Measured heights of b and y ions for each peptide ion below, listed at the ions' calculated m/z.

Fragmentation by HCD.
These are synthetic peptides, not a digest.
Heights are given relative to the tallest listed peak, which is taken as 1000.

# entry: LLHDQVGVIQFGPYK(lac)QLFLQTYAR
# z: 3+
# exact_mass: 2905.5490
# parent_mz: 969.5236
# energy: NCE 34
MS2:
• (175.119 1000) "y1"
• (246.156 218) "y2"
• (304.164 211) "b5^2"
• (364.234 111) "b3"
• (409.219 231) "y3"
• (479.261 183) "b4"
• (510.267 266) "y4"
• (607.320 206) "b5"
• (638.326 322) "y5"
• (706.388 401) "b6"
• (751.410 529) "y6"
• (763.410 309) "b7"
• (862.478 870) "b8"
• (898.478 752) "y7"
• (902.475 150) "y14^2"
• (975.562 227) "b9"
• (1011.562 637) "y8"
• (1103.621 186) "b10"
• (1139.621 848) "y9"
• (1307.711 228) "b12"
• (1339.737 241) "y10"
• (1599.853 185) "y12"

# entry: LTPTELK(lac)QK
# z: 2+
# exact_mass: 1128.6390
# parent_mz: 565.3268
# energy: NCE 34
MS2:
• (147.113 579) "y1"
• (215.139 619) "b2"
• (275.171 65) "y2"
• (409.735 48) "y6^2"
• (458.261 1000) "y7^2"
• (475.287 204) "y3"
• (588.372 164) "y4"
• (717.414 386) "y5"
• (818.462 637) "y6"
• (915.515 751) "y7"

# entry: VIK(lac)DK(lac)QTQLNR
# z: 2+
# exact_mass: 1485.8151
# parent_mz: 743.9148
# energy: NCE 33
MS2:
• (175.119 1000) "y1"
• (213.160 205) "b2"
• (289.162 105) "y2"
• (413.276 73) "b3"
• (530.305 90) "y4"
• (631.352 161) "y5"
• (759.411 163) "y6"
• (959.527 165) "y7"
• (1074.554 192) "y8"
• (1274.670 108) "y9"

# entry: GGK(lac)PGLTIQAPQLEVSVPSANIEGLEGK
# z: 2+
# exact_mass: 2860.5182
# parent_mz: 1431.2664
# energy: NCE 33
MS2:
• (147.113 28) "y1"
• (204.134 42) "y2"
• (315.166 227) "b3"
• (333.177 72) "y3"
• (446.261 35) "y4"
• (469.241 38) "b5"
• (503.282 149) "y5"
• (582.325 93) "b6"
• (632.325 162) "y6"
• (683.372 73) "b7"
• (745.409 47) "y7"
• (796.456 42) "b8"
• (859.452 111) "y8"
• (930.489 65) "y9"
• (995.552 76) "b10"
• (1114.574 1000) "y11"
• (1213.642 73) "y12"
• (1300.674 131) "y13"
• (1399.743 89) "y14"
• (1528.785 75) "y15"
• (1866.981 159) "y18"

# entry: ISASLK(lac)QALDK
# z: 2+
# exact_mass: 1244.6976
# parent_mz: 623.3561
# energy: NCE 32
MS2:
• (147.113 345) "y1"
• (201.123 706) "b2"
• (262.140 404) "y2"
• (272.160 88) "b3"
• (359.193 215) "b4"
• (375.224 203) "y3"
• (387.721 50) "y6^2"
• (436.248 42) "b8^2"
• (444.263 201) "y7^2"
• (446.261 346) "y4"
• (472.277 91) "b5"
• (487.779 115) "y8^2"
• (523.298 42) "y9^2"
• (566.814 27) "y10^2"
• (574.320 353) "y5"
• (672.393 38) "b6"
• (774.436 836) "y6"
• (800.451 39) "b7"
• (871.488 75) "b8"
• (887.520 461) "y7"
• (974.552 692) "y8"
• (1045.589 695) "y9"
• (1132.621 1000) "y10"

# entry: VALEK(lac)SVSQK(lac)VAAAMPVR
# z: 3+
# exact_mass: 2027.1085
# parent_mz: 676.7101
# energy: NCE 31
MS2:
• (171.113 193) "b2"
• (175.119 135) "y1"
• (186.124 17) "y3^2"
• (274.187 15) "y2"
• (284.197 38) "b3"
• (350.697 15) "b6^2"
• (358.200 28) "y7^2"
• (371.240 172) "y3"
• (413.239 26) "b4"
• (443.748 26) "b8^2"
• (502.281 160) "y4"
• (571.821 13) "y10^2"
• (573.318 230) "y5"
• (607.835 167) "b10^2"
• (613.356 80) "b5"
• (644.355 559) "y6"
• (657.369 3) "b11^2"
• (692.888 4) "b12^2"
• (700.388 118) "b6"
• (715.392 1000) "y7"
• (763.925 21) "b14^2"
• (799.456 23) "b7"
• (814.460 386) "y8"
• (886.488 48) "b8"
• (927.506 3) "b17^2"
• (1014.576 150) "y9"
• (1214.663 57) "b10"
• (1229.667 3) "y11"
• (1415.767 11) "y13"
• (1455.805 8) "b13"